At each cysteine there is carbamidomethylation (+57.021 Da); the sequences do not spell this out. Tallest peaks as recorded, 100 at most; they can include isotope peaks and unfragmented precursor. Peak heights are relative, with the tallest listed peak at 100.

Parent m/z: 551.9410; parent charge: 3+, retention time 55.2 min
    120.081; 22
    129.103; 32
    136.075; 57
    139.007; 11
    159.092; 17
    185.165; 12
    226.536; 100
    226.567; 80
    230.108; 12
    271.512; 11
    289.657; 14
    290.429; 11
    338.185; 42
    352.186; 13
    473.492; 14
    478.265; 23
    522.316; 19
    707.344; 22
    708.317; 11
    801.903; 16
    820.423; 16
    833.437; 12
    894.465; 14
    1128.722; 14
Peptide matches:
1. GKWYAPMIDNPAYK, high
Chemical formula: C78H112N18O20S
Theoretical neutral mass: 1652.8021 Da
Precursor mass error: -0.6 ppm
Share of listed intensity explained: 30%
Neutral mass: 1652.801 Da
Assignments: 129.103 -> y1-H2O, 136.075 -> immonium Y, 159.092 -> immonium W, 352.186 -> b6 2+, 478.265 -> y4, 707.344 -> y6, 820.423 -> y7

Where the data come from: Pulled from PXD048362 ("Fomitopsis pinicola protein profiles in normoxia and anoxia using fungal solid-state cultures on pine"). The specimen is from Fomitopsis pinicola. Enzyme: trypsin. MS/MS acquired on Orbitrap Exploris 480.